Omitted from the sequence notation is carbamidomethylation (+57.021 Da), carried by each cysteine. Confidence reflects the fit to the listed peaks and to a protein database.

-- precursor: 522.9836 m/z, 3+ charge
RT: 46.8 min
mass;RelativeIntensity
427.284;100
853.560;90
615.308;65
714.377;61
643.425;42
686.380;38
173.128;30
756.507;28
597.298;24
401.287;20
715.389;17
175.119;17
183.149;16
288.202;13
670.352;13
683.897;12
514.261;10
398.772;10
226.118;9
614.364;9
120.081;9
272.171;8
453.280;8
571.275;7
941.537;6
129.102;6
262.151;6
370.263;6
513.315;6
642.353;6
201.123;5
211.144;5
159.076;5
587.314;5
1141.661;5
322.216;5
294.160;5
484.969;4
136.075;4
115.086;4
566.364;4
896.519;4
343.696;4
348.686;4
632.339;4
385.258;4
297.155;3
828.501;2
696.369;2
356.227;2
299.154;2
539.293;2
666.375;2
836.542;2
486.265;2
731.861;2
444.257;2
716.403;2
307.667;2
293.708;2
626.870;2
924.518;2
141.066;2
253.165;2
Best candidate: LRDETVPLK[GG]IIR (confidence 99%)
Calculated mass: 1565.9253 Da
Bonds covered: 8 of 11
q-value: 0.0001
Protein match: E3 ubiquitin-protein ligase RNF213 (Rnf213, E9Q555)
Residues: 1975-1986
Species: Mus musculus
Neutral mass: 1565.929 Da
Order taken from the database: L1-E4
Peak labels:
y1: 175.119
y2: 288.202
y3: 401.287
y4: 643.425
y4(2+): 322.216
y5: 756.507
y6: 853.560
y6(2+): 427.284
b4: 514.261
b5: 615.308
b6: 714.377
b8: 924.518
y6-17: 836.542
b2-17: 253.165
b5-18: 597.298
b5-18(2+): 299.154
b6-18: 696.369
b6-18(2+): 348.686
a4: 486.265
a5: 587.314
a6: 686.380
a8: 896.519
TV-28 internal: 173.128
PL-28 internal: 183.149
TV internal: 201.123
PL internal: 211.144
LK[GG] internal: 356.227
PLK[GG] internal: 453.280
PLK[GG]I internal: 566.364

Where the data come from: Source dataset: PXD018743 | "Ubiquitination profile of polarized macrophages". The sample was taken from Mus musculus. Conditions of this sample: material: macrophages; treatment: vehicle (PBS); extract: K-ε-GG ubiquitin remnant peptide enrichment. Digestion protease: trypsin. Acquisition: HCD on Q Exactive.